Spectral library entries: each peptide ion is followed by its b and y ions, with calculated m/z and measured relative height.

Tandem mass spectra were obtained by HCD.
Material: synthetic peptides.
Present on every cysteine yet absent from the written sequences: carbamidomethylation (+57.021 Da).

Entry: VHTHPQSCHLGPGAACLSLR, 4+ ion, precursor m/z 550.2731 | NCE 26
175.119 = 18% = y1
237.135 = 28% = b2
244.663 = 6% = y4^2+
288.203 = 6% = y2
324.679 = 29% = y5^2+
338.182 = 6% = b3
350.680 = 3% = b6^2+
360.197 = 19% = y6^2+
375.235 = 83% = y3
418.865 = 22% = b11^3+
470.223 = 31% = b13^3+
472.753 = 63% = y9^2+
475.241 = 36% = b4
488.319 = 100% = y4
493.902 = 65% = b14^3+
517.581 = 43% = b15^3+
542.741 = 39% = b9^2+
557.805 = 6% = y11^2+
570.924 = 5% = b16^3+
575.284 = 61% = y16^3+
599.283 = 19% = b10^2+
626.335 = 4% = y12^2+
627.793 = 41% = b11^2+
648.350 = 91% = y5
654.653 = 32% = y18^3+
700.353 = 24% = b6
704.831 = 19% = b13^2+
719.387 = 35% = y6
740.349 = 80% = b14^2+
749.866 = 12% = y14^2+
775.868 = 90% = b15^2+
847.445 = 18% = y8
855.883 = 30% = b16^2+
862.422 = 23% = y16^2+
944.498 = 26% = y9
947.415 = 5% = b8
1001.520 = 26% = y10

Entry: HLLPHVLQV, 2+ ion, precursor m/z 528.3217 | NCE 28
118.086 = 4% = y1
246.145 = 35% = y2
251.150 = 48% = b2
299.677 = 81% = b5^2+
349.211 = 97% = b6^2+
359.229 = 16% = y3
364.234 = 23% = b3
405.753 = 61% = b7^2+
458.297 = 3% = y4
461.287 = 4% = b4
469.782 = 100% = b8^2+
595.356 = 9% = y5
598.346 = 37% = b5
692.409 = 20% = y6
697.414 = 41% = b6
805.493 = 26% = y7
810.498 = 42% = b7
918.577 = 11% = y8
938.557 = 2% = b8

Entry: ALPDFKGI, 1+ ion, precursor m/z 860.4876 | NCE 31
185.128 = 6% = b2
282.181 = 3% = b3
317.218 = 50% = y3
397.208 = 6% = b4
464.287 = 34% = y4
544.277 = 11% = b5
579.314 = 4% = y5
672.372 = 3% = b6
676.366 = 100% = y6
729.393 = 15% = b7
789.451 = 6% = y7

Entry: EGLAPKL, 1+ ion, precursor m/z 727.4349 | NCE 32
187.071 = 7% = b2
260.197 = 19% = y2
300.155 = 18% = b3
357.250 = 100% = y3
371.193 = 4% = b4
428.287 = 13% = y4
468.245 = 2% = b5
598.392 = 3% = y6

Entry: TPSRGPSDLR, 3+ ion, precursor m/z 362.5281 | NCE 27
175.119 = 7% = y1
199.108 = 3% = b2
288.203 = 93% = y2
400.722 = 3% = y7^2+
403.230 = 3% = y3
444.238 = 70% = y8^2+
490.262 = 5% = y4
492.765 = 100% = y9^2+
587.315 = 1% = y5
644.336 = 5% = y6

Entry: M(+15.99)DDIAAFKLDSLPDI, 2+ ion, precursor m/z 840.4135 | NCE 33
132.102 = 1% = y1
247.129 = 13% = y2
263.070 = 25% = b2
344.182 = 100% = y3
378.097 = 51% = b3
457.266 = 3% = y4
491.181 = 11% = b4
562.218 = 8% = b5
633.255 = 8% = b6
780.323 = 4% = b7
900.504 = 3% = y8
1021.502 = 2% = b9
1047.572 = 2% = y9
1118.609 = 2% = y10
1136.529 = 2% = b10
1189.646 = 3% = y11
1223.561 = 2% = b11
1336.645 = 2% = b12

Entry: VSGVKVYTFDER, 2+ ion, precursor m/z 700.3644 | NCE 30
187.108 = 7% = b2
244.129 = 22% = b3
304.162 = 100% = y2
343.198 = 18% = b4
419.188 = 2% = y3
471.293 = 13% = b5
529.269 = 26% = y8^2+
566.257 = 7% = y4
570.361 = 28% = b6
578.803 = 5% = y9^2+
607.314 = 15% = y10^2+
650.830 = 40% = y11^2+
667.305 = 19% = y5
733.424 = 10% = b7
830.368 = 84% = y6
834.472 = 3% = b8
929.436 = 82% = y7
981.540 = 1% = b9
1057.531 = 59% = y8
1096.567 = 28% = b10
1156.600 = 1% = y9
1213.621 = 7% = y10
1225.610 = 2% = b11
1300.653 = 3% = y11